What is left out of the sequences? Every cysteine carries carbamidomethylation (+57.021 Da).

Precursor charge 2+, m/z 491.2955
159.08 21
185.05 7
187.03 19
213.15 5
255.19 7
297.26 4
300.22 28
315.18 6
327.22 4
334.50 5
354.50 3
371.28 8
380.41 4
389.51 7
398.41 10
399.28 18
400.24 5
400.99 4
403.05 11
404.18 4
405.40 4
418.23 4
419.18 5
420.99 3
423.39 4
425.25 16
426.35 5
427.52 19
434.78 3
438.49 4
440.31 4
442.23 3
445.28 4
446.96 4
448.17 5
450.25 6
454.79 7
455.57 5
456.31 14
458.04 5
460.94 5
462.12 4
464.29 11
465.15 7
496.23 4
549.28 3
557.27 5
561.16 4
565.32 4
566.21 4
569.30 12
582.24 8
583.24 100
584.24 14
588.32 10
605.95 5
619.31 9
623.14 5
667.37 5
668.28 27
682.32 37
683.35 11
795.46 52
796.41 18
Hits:
#1 SVLVSAGNVK[+8.0142], probability 0.99
Modified residues: a heavy SILAC label on K10
Formula: C36[13C]6H76N10[15N]2O14
Explained intensity: 56%
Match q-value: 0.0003
From protein: Cytoplasmic dynein 1 heavy chain 1 (DYNC1H1, Q14204)
Position in protein: 2095-2104
Measured neutral mass: 980.576 Da
Identified fragments: 159.08: a2 | 187.03: b2 | 300.22: b3 | 371.28: a4 | 398.41: y8^2 | 399.28: b4 | 400.24: b4+i | 425.25: y4 | 426.35: y4+i | 496.23: y5 | 557.27: b6 | 565.32: y6-18 | 583.24: y6 | 584.24: y6+i | 682.32: y7 | 683.35: y7+i | 795.46: y8 | 796.41: y8+i

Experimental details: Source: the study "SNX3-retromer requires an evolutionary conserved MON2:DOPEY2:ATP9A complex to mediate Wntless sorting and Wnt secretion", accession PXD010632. The biological source of the sample is Homo sapiens. The protease used was trypsin. Fragmentation by CID; spectra measured on LTQ Orbitrap Velos. Expect fragment mass errors of up to 0.5 m/z.